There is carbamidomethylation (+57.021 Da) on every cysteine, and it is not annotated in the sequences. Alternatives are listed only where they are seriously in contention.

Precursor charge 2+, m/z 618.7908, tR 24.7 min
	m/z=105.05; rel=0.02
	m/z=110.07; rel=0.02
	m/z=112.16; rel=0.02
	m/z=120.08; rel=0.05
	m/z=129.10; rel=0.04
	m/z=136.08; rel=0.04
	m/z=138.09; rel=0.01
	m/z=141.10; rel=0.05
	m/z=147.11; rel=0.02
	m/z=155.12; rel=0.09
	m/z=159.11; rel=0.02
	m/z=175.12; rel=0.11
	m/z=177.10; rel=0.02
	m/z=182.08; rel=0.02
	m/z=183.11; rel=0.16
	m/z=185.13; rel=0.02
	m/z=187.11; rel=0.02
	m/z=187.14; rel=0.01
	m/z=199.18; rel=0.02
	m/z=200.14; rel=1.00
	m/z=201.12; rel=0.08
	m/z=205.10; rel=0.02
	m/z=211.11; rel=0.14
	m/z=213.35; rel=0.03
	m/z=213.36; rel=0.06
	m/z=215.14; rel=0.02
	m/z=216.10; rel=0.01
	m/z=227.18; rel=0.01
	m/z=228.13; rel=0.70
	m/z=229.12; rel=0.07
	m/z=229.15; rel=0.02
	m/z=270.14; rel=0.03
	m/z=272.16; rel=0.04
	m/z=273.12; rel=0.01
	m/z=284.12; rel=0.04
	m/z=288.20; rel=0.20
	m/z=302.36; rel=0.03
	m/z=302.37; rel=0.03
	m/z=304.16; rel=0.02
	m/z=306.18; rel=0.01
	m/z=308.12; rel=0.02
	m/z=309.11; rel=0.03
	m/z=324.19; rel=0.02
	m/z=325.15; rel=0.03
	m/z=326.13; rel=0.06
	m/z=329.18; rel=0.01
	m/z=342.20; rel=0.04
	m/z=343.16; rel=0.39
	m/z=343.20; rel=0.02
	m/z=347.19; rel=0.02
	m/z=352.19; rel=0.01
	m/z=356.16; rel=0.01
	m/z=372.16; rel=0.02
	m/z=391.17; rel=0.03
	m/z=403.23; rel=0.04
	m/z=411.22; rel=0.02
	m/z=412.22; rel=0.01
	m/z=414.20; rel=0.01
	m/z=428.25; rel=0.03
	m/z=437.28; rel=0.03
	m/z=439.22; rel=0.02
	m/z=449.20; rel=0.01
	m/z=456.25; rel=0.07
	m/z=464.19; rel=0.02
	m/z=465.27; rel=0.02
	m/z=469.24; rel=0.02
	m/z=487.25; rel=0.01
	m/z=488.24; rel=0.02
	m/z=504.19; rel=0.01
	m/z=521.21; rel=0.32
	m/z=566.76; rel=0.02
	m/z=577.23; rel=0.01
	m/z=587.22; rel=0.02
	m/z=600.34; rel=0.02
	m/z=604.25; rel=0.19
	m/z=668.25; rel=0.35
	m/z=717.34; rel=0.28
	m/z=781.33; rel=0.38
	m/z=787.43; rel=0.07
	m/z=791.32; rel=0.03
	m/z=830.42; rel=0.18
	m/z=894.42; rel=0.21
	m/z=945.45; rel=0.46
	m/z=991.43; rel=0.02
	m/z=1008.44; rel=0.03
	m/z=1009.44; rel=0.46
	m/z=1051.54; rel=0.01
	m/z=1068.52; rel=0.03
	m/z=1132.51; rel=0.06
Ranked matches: {"NLDIIM[Oxidation]GCER": "99%"}
Mods: oxidation on M6; Calculated mass: 1235.5638 Da; Intensity explained: 75%; Cleavages seen: 8 of 9; From protein: Septum site-determining protein MinD (minD, A0A2S6EY78); Organism: Legionella pneumophila
Identified fragments: 175.12 y1 | 304.16 y2 | 464.19 y3 | 521.21 y4 | 668.25 y5 | 781.33 y6 | 391.17 y6^2 | 894.42 y7 | 1009.44 y8 | 228.13 b2 | 343.16 b3 | 456.25 b4 | 504.19 y4-NH3 | 604.25 y5-CH4SO | 717.34 y6-CH4SO | 830.42 y7-CH4SO | 945.45 y8-CH4SO | 991.43 y8-H2O | 211.11 b2-NH3 | 325.15 b3-H2O | 326.13 b3-NH3 | 439.22 b4-NH3 | 200.14 a2 | 428.25 a4 | 199.18 internal-II-CO | 201.12 internal-LD-CO | 227.18 internal-II | 229.12 internal-LD | 342.20 internal-LDI

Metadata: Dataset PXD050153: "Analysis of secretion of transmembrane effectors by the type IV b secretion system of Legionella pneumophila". organism=Legionella pneumophila. Protease: trypsin. Tandem mass spectra were obtained on Q Exactive by means of HCD fragmentation.